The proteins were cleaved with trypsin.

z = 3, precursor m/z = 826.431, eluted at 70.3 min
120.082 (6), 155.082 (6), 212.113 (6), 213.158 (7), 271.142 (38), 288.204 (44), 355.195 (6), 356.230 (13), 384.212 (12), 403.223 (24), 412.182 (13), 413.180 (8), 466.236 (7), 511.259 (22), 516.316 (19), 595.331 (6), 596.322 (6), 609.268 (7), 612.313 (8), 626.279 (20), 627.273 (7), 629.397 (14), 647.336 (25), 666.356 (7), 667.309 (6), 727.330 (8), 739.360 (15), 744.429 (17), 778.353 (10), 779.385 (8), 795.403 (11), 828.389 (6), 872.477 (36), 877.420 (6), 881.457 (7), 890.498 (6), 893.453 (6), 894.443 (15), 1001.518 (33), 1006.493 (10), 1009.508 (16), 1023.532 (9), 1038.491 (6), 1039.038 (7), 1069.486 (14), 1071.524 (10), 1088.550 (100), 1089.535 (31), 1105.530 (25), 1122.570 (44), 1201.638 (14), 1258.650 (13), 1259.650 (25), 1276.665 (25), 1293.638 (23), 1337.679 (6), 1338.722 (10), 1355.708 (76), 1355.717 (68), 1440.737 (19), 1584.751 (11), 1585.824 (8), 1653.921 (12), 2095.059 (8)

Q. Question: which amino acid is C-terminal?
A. Arginine (R).

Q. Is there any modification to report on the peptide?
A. No reportable modification.

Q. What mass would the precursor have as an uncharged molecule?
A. 2476.271 Da = 3 × (m/z − 1.00728).

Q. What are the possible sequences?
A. GVNLPNAEVDLPGLSEQDLLDLR - 99%

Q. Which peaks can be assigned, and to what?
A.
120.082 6 n/a
155.082 6 internal PG
212.113 6 n/a
213.158 7 n/a
271.142 38 b3
288.204 44 y2
355.195 6 internal PGLS
356.230 13 n/a
384.212 12 n/a
403.223 24 y3
412.182 13 internal PNAE
413.180 8 n/a
466.236 7 n/a
511.259 22 n/a
516.316 19 y4
595.331 6 b6
596.322 6 n/a
609.268 7 n/a
612.313 8 n/a
626.279 20 internal PNAEVD
627.273 7 n/a
629.397 14 y5
647.336 25 n/a
666.356 7 b7
667.309 6 n/a
727.330 8 n/a
739.360 15 n/a
744.429 17 y6
778.353 10 n/a
779.385 8 n/a
795.403 11 b8
828.389 6 n/a
872.477 36 y7
877.420 6 n/a
881.457 7 n/a
890.498 6 n/a
893.453 6 n/a
894.443 15 n/a
1001.518 33 y8
1006.493 10 n/a
1009.508 16 b10
1023.532 9 n/a
1038.491 6 n/a
1039.038 7 y19-17^2+
1069.486 14 n/a
1071.524 10 y9-17
1088.550 100 y9
1089.535 31 n/a
1105.530 25 n/a
1122.570 44 b11
1201.638 14 y10
1258.650 13 y11
1259.650 25 b13-17
1276.665 25 b13
1293.638 23 n/a
1337.679 6 n/a
1338.722 10 n/a
1355.708 76 n/a
1355.717 68 y12
1440.737 19 n/a
1584.751 11 n/a
1585.824 8 n/a
1653.921 12 n/a
2095.059 8 n/a

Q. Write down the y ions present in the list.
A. y2, y3, y4, y5, y6, y7, y8, y9, y10, y11 and y12.

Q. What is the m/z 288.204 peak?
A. The signal at m/z 288.204 corresponds to y2, namely the last 2 residues (LR), charge 1+.